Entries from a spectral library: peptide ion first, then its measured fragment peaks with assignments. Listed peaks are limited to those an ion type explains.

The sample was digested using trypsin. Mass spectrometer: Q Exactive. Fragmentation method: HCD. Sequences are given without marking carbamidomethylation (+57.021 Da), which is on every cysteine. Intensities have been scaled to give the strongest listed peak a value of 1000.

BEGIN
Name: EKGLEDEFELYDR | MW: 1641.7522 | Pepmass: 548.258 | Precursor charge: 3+
Product m/z    Intensity      label
============================================
120.0808       1000           immonium F
136.0755       163            immonium Y
175.1188       450            y1
240.1341       113            b2-18
245.0762       113            internal ED
249.1231       110            internal EF-28
273.1190       117            y2-17
277.1181       119            internal EF
290.1455       179            y2
300.1548       329            internal GLE
453.2085       664            y3
566.2931       715            y4
695.3349       422            y5
801.3611       141            b7
842.4022       130            y6
END
Chance of being right: 0.99

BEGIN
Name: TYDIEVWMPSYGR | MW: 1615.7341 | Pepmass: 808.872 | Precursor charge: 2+
Product m/z    Intensity      label
============================================
136.0755       598            immonium Y
159.0915       536            immonium W
175.1188       293            y1
201.1232       448            internal DI-28
229.1180       308            internal DI
237.1230       1000           a2
265.1178       354            b2
279.0971       201            internal YD
358.1601       182            internal DIE
380.1446       961            b3
562.2610       149            y5-17
579.2878       842            y5
710.3280       480            y6
896.4070       913            y7
995.4758       414            y8
1124.5182      448            y9
1352.6321      204            y11
1353.6313      234            y11 isotope
END
Chance of being right: 0.98

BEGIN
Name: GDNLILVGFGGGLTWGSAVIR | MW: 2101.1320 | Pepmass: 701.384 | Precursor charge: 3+
Product m/z    Intensity      label
============================================
159.0914       257            immonium W
175.1187       239            y1
185.1646       163            internal LV-28
199.1801       94             internal LI-28
200.1391       89             internal NL-28
213.1595       121            internal LV
215.1387       116            internal LT
227.1750       98             internal LI
228.1339       116            internal NL
270.1806       73             internal LVG
287.0982       374            b3
288.2026       106            y2
341.2181       92             internal NLI
372.1873       258            a4
386.2079       95             y7-17(2+)
387.2707       76             y3
400.1823       301            b4
458.3069       98             y4
485.2734       71             a5
496.2388       89             b5-17
513.2671       140            b5
545.3399       214            y5
602.3615       1000           y6
626.3525       73             b6
788.4404       545            y7
889.4885       538            y8
1116.6210      90             y11
1173.6368      186            y12
1377.7257      93             y14
END
Chance of being right: 0.99

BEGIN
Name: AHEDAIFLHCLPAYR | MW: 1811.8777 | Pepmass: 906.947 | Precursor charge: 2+
Product m/z    Intensity      label
============================================
175.1188       181            y1
181.1082       207            a2
209.1031       1000           b2
267.1085       85             internal HE
316.1135       67             internal EDA
320.1352       74             b3-18
338.1455       328            b3
382.1351       96             internal HED
453.1723       345            b4
489.2448       98             y4-17
496.2147       125            a5
506.2718       390            y4
524.2097       551            b5
609.2986       110            a6
619.3558       147            y5
637.2935       318            b6
779.3860       310            y6
784.3612       188            b7
871.4266       59             y14(2+)
871.9276       119            y14(2+) isotope
897.4457       133            b8
916.4446       552            y7
1029.5294      323            y8
1176.5981      599            y9
1289.6823      177            y10
1290.6868      221            y10 isotope
1360.7191      153            y11
1361.7218      210            y11 isotope
1475.7467      182            y12
1476.7477      247            y12 isotope
1604.7888      199            y13
1605.7909      322            y13 isotope
END
Chance of being right: 0.99

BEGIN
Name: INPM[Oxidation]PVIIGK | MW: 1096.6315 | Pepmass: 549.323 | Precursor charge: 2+
Product m/z    Intensity      label
============================================
84.0813        135            immonium K-17
86.0970        1000           immonium L/I
87.0558        35             immonium N
129.1023       162            y1-18
130.0863       58             y1-17
147.1127       88             y1
169.1335       36             internal PV-28
186.1237       45             y2-18
197.1284       73             internal PV
199.1803       47             internal II-28
200.1393       72             a2
204.1342       185            y2
211.1077       113            b2-17
217.1005       36             internal PM[Oxidation]-28
227.1751       25             internal II
228.1342       186            b2
245.0953       461            internal PM[Oxidation]
310.2121       112            internal PVI
317.2182       109            y3
387.2326       31             y7(2+)
403.7598       91             y8-64(2+)
423.2964       55             internal PVII
430.3019       49             y4
435.7594       466            y8(2+)
441.2160       80             internal PM[Oxidation]PV
554.3004       96             internal PM[Oxidation]PVI
626.4233       422            y6
667.3842       48             internal PM[Oxidation]PVII
773.4588       35             y7
806.5129       103            y8-64
870.5108       114            y8
END
Chance of being right: 0.99